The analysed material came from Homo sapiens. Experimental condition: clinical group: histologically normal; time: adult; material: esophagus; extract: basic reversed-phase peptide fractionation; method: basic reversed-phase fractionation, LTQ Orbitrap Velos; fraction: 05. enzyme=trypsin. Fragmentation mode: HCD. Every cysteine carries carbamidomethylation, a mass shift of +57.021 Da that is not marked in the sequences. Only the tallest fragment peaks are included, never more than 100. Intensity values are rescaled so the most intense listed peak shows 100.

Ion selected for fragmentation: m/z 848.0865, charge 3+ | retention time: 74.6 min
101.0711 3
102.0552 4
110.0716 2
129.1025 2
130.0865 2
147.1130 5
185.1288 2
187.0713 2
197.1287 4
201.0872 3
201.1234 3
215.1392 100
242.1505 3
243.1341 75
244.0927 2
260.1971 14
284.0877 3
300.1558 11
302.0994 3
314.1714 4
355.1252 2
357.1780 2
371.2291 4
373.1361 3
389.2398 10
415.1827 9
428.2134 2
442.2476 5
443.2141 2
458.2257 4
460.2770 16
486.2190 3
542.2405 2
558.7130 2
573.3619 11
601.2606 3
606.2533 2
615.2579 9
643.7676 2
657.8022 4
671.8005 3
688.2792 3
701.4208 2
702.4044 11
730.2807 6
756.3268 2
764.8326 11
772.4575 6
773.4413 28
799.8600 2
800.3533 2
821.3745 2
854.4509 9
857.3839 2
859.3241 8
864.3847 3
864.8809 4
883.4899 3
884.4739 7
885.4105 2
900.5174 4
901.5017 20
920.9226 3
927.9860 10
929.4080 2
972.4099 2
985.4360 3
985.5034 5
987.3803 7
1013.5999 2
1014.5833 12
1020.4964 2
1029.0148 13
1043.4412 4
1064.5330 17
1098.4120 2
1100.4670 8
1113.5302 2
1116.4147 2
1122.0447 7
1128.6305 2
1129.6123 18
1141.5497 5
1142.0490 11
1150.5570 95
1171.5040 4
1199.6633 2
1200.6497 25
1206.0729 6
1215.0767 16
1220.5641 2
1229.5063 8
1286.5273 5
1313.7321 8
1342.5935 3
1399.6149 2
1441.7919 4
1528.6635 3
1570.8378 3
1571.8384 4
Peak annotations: 147.1130 [y1 +K]; 260.1971 [y2 +L]; 389.2398 [y3 +E]; 460.2770 [y4 +A]; 573.3619 [y5 +I]; 702.4044 [y6 +Q[Deamidated]]; 773.4413 [y7 +A]; 901.5017 [y8 +Q]; 1014.5833 [y9 +L]; 1129.6123 [y10 +D]; 1200.6497 [y11 +A]; 1313.7321 [y12 +I]; 1441.7919 [y13 +Q]; 1570.8378 [y14 +E]; 854.4509 [y15^2+ +H]; 927.9860 [y16^2+ +F]; 985.5034 [y17^2+ +D]; 1029.0148 [y18^2+ +S]; 1064.5330 [y19^2+ +A]; 1122.0447 [y20^2+ +D]; 1150.5570 [y21^2+ +G]; 1215.0767 [y22^2+ +E]; 243.1341 [b2 +LE]; 300.1558 [b3 +G]; 415.1827 [b4 +D]; 486.2190 [b5 +A]; 688.2792 [b7 +SD]; 972.4099 [b9 +FH]; 1229.5063 [b11 +EQ]; 615.2579 [b11^2+]; 1342.5935 [b12 +I]; 671.8005 [b12^2+]; 1528.6635 [b14 +AD]; 764.8326 [b14^2+]; 821.3745 [b15^2+ +L]; 885.4105 [b16^2+ +Q]; 920.9226 [b17^2+ +A]; 985.4360 [b18^2+ +Q[Deamidated]]; 129.1025 [y1-18]; 130.0865 [y1-17]; 371.2291 [y3-18]; 883.4899 [y8-18]; 884.4739 [y8-17]; 442.2476 [y8-18^2+]; 1020.4964 [y18-17^2+]; 1113.5302 [y20-17^2+]; 1141.5497 [y21-18^2+]; 1142.0490 [y21-17^2+]; 1206.0729 [y22-18^2+]; 606.2533 [b11-18^2+]; 215.1392 [a2]; 458.2257 [a5]; 185.1288 [int(IA)]; 187.0713 [int(EG)]; 201.0872 [int(AQ[Deamidated])]; 242.1505 [int(QI)]; 244.0927 [int(GDA)]; 284.0877 [int(EGD-18)]; 302.0994 [int(EGD)]; 314.1714 [int(AQ[Deamidated]I)]; 357.1780 [int(DLQ)]; 373.1361 [int(EGDA)]; 428.2134 [int(QIAD)]; 443.2141 [int(Q[Deamidated]IAE)]; 542.2405 [int(FHEQ)]; 101.0711 [imm Q]; 102.0552 [imm E]; 110.0716 [imm H]; 1571.8384 [y14 13C]
Best match: LEGDASDFHEQIADLQAQ[Deamidated]IAELK 99%
Mass error: +5.6 ppm; Share of listed intensity explained: 87%; Protein match: Myosin-11 (MYH11, P35749); Species: Homo sapiens; Observed mass: 2541.238 Da